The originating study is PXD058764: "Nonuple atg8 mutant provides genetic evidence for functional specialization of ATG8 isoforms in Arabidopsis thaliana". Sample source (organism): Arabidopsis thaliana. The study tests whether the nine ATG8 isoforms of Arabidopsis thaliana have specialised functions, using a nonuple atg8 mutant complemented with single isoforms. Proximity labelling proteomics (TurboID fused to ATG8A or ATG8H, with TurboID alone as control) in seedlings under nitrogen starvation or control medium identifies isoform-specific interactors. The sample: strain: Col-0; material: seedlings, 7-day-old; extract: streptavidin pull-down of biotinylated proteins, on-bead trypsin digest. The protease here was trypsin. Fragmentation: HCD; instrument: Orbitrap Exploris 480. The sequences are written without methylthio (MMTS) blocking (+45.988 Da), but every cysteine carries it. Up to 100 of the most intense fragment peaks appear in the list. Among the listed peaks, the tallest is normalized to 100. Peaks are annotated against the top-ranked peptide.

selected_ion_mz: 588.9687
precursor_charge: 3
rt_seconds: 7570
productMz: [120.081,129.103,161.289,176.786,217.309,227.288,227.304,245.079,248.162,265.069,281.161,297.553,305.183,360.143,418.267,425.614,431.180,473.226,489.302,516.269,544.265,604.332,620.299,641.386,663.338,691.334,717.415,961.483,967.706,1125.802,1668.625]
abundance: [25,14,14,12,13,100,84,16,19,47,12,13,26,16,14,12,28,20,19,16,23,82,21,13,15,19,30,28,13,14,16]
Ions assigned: 248.162 y2 +TK | 305.183 y3 +G | 418.267 y4 +I | 489.302 y5 +A | 604.332 y6 +D | 717.415 y7 +I | 961.483 y9 +DE | 431.180 b4 | 544.265 b5 +I | 691.334 b6 +F | 129.103 y1-H2O | 516.269 a5 | 663.338 a6 | 360.143 internal PCI | 473.226 internal PCII | 620.299 internal PCIIF | 120.081 immonium F
Possible peptides:
1) APCIIFIDEIDAIGTK	0.99
Modifications: only the fixed ones; Calculated mass: 1763.8838 Da; Share of listed intensity explained: 52%; Cleavages seen: 10 of 15; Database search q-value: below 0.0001